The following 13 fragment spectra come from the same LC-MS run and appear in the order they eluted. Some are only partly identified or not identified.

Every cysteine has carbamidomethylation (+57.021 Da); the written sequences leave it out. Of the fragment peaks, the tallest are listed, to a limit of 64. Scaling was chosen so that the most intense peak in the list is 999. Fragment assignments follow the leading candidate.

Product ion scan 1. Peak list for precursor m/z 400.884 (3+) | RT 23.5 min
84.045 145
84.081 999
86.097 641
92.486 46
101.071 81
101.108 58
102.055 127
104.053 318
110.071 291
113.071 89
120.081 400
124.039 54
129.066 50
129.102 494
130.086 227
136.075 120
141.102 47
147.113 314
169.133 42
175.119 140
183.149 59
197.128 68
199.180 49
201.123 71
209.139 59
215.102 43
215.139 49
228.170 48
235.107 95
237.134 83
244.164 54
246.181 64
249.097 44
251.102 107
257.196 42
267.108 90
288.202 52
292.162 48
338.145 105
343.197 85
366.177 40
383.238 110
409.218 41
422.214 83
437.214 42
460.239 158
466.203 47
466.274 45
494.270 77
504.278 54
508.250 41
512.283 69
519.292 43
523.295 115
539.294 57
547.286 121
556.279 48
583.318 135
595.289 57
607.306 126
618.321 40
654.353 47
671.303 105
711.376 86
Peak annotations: 147.113 = y1 +K | 246.181 = y2 +V | 383.238 = y3 +H | 512.283 = y4 +E | 583.318 = y5 +A | 292.162 = y5²⁺ | 654.353 = y6 +A | 711.376 = y7 +G | 228.170 = b2 +KV | 343.197 = b3 +D | 547.286 = b5 +FG | 618.321 = b6 +A | 129.102 = y1-H2O | 130.086 = y1-NH3 | 494.270 = y4-H2O | 101.108 = a1 | 519.292 = a5 | 338.145 = internal AEH | 366.177 = internal EHV | 437.214 = internal AEHV | 84.045 = imm E-H2O | 84.081 = imm K-NH3 | 102.055 = imm E | 110.071 = imm H | 120.081 = imm F
Match: KVDFGAAEHVK
Confidence: 0.99
Mods: none
Explained intensity: 54%
Bond coverage: 9 of 10

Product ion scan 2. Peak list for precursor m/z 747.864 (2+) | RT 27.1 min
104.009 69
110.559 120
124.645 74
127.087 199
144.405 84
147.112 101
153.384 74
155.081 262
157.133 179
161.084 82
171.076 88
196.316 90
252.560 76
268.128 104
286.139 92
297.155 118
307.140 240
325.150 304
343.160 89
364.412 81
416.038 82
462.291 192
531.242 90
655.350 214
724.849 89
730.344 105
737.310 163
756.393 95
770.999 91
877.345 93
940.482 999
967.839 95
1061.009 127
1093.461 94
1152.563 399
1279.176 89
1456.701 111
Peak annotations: 655.350 = y7 | 756.393 = y8 +T | 940.482 = y10 +PS | 1152.563 = y12 +PD | 155.081 = b2 +GP | 343.160 = b4 +ST | 325.150 = b4-H2O | 127.087 = a2 | 268.128 = internal PST-H2O | 286.139 = internal PST | 297.155 = internal PAGA
Match: GPSTPDPSTPAGAPSR
Confidence: 0.90
Mods: none
Explained intensity: 51%
Bond coverage: 5 of 15

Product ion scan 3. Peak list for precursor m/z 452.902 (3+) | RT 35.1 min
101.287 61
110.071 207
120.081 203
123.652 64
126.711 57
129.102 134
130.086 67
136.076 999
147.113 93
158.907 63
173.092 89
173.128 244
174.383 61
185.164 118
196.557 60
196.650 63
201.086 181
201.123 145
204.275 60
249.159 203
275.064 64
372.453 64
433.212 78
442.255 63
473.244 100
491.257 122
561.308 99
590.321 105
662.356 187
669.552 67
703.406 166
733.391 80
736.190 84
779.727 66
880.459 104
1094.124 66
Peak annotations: 147.113 = y1 +K | 561.308 = y5 | 662.356 = y6 +T | 733.391 = y7 +A | 880.459 = y8 +F | 129.102 = y1-H2O | 130.086 = y1-NH3 | 249.159 = a2 | 173.092 = internal AT | 201.086 = internal AE | 120.081 = imm F | 136.076 = imm Y
Match: YLAEFATGNSRK
Confidence: 0.90
Mods: none
Explained intensity: 52%
Bond coverage: 5 of 11

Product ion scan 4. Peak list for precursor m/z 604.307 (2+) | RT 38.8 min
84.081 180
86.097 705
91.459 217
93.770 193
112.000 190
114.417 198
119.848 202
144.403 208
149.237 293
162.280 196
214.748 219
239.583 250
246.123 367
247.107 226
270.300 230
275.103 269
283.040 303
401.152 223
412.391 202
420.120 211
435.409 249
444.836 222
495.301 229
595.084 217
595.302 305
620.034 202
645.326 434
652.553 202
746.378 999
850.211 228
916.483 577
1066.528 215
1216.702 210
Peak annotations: 645.326 = y6 | 746.378 = y7 +T | 916.483 = y9 +GI | 275.103 = b2-NH3 | 595.302 = p-H2O²⁺ | 86.097 = imm L/I
Match: QYGITGENVAR
Confidence: 0.90
Mods: none
Explained intensity: 35%
Bond coverage: 3 of 10

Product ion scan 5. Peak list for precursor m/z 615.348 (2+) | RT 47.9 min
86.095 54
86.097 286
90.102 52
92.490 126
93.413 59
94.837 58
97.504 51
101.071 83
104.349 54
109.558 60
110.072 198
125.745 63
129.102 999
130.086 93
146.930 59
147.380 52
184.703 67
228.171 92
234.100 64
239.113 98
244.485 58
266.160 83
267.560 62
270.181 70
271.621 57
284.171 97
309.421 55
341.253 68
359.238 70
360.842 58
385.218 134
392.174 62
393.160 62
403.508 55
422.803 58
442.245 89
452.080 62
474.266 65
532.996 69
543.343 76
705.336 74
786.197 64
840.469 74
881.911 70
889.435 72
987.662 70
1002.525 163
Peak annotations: 284.171 = y2 +HK | 385.218 = y3 +T | 889.435 = y7 | 1002.525 = y8 +L | 228.171 = b2 +VK | 341.253 = b3 +L | 129.102 = y1-H2O | 130.086 = y1-NH3 | 266.160 = y2-H2O | 86.097 = imm L/I | 110.072 = imm H
Match: VKLDEFITHK
Confidence: 0.90
Mods: none
Explained intensity: 49%
Bond coverage: 4 of 9

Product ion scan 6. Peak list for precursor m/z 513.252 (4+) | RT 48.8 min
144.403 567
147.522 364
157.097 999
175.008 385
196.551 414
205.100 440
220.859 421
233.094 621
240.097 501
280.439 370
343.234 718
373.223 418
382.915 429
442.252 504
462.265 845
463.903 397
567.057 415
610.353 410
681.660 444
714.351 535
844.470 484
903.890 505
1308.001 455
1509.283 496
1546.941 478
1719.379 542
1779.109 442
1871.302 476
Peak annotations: 343.234 = y3 +PVK | 233.094 = b2 +TM | 205.100 = a2
Match: TMIDHMTNPNSQSHLPVK
Confidence: 0.60

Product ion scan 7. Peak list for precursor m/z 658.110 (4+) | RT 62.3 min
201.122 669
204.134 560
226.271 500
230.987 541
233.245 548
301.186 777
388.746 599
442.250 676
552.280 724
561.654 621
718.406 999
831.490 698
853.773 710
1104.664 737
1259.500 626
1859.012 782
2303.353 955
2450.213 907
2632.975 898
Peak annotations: 204.134 = y2 +GK | 301.186 = y3 +P | 718.406 = y7 | 831.490 = y8 +I | 201.122 = a2
Match: DIKPITEVKQNGNDFVITSKTPGK
Confidence: 0.60

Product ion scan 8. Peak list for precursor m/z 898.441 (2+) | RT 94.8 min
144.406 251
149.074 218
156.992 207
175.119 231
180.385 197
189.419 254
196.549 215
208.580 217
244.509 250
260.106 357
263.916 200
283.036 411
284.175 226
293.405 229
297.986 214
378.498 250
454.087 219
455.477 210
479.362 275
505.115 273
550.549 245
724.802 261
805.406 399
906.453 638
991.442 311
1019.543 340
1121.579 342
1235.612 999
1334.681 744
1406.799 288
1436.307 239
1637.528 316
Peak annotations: 175.119 = y1 +R | 805.406 = y7 | 906.453 = y8 +T | 1019.543 = y9 +L | 1235.612 = y11 +DT | 1334.681 = y12 +V
Match: TTMQVDTLTTELSAER
Confidence: 0.90
Mods: none
Explained intensity: 33%
Bond coverage: 6 of 15

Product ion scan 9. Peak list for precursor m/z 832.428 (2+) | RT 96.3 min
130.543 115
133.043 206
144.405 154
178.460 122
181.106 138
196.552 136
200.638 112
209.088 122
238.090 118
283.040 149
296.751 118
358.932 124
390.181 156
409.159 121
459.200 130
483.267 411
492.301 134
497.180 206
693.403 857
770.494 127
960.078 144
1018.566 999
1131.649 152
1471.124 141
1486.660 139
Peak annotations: 483.267 = y4 | 693.403 = y6 +PL | 1018.566 = y9 +PLD | 1131.649 = y10 +L | 133.043 = imm C(cam)
Match: EVCSGLPLDPLPPNR
Confidence: 0.90
Mods: only the fixed ones
Explained intensity: 49%
Bond coverage: 4 of 14

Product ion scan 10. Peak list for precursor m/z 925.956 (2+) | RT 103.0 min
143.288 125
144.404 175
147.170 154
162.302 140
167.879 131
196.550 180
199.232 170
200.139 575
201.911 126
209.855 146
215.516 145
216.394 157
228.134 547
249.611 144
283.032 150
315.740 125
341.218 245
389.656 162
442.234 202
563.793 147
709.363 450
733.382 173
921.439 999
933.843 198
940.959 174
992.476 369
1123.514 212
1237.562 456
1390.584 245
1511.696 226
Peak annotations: 709.363 = y6 | 921.439 = y8 +PD | 992.476 = y9 +A | 1123.514 = y10 +M | 1237.562 = y11 +N | 228.134 = b2 +NI | 341.218 = b3 +L | 200.139 = a2
Match: NILSSVNMAPDAQFSTR
Confidence: 0.90
Mods: none
Explained intensity: 52%
Bond coverage: 7 of 16

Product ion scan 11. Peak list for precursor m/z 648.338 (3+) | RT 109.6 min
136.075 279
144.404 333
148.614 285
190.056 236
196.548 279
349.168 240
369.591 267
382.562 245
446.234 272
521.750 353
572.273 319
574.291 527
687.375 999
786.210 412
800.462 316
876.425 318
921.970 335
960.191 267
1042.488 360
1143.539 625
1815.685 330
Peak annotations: 446.234 = y4 | 574.291 = y5 +Q | 687.375 = y6 +L | 800.462 = y7 +I | 1143.539 = b10 | 572.273 = b10²⁺ | 349.168 = b6-NH3²⁺ | 876.425 = b16-NH3²⁺
Match: TPFDRPTVNDILQAAER
Confidence: 0.90
Mods: none
Explained intensity: 48%
Bond coverage: 4 of 16

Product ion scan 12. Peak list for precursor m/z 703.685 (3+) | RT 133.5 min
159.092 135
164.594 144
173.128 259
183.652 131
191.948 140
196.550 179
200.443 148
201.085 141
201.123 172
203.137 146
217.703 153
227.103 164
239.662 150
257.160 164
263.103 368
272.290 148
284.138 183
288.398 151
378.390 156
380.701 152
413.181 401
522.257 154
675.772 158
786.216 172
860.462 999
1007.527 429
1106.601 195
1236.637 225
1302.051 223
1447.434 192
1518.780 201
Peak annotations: 860.462 = y7 | 1007.527 = y8 +F | 1106.601 = y9 +V | 1518.780 = y12 +PWE | 263.103 = b2 +FD | 413.181 = internal PWE | 159.092 = imm W
Match: FDLNTPWEVFPAYREPK
Confidence: 0.90
Mods: none
Explained intensity: 41%
Bond coverage: 5 of 16

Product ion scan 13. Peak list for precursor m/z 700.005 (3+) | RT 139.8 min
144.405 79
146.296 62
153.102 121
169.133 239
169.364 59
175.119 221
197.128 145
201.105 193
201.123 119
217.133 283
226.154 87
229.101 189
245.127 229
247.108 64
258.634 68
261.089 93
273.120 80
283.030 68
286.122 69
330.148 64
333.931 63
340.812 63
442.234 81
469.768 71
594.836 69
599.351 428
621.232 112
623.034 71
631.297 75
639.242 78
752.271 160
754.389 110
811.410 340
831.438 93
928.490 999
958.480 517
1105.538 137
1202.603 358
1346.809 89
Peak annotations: 175.119 = y1 +R | 599.351 = y5 | 831.438 = y7 +MT | 928.490 = y8 +P | 261.089 = b2 +EM | 639.242 = b5 +YTN | 273.120 = y2-NH3 | 621.232 = b5-H2O | 752.271 = b6-H2O | 330.148 = internal PMT
Match: EMYTNMSSLIPMTPVIDR
Confidence: 0.90
Mods: none
Explained intensity: 36%
Bond coverage: 6 of 17

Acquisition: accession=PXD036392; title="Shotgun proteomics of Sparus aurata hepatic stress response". Species: Sparus aurata. The sample: material: liver; trial: hypoxia; time: 48 h. Cleavage enzyme: trypsin. What were the spectra measured on? Q Exactive.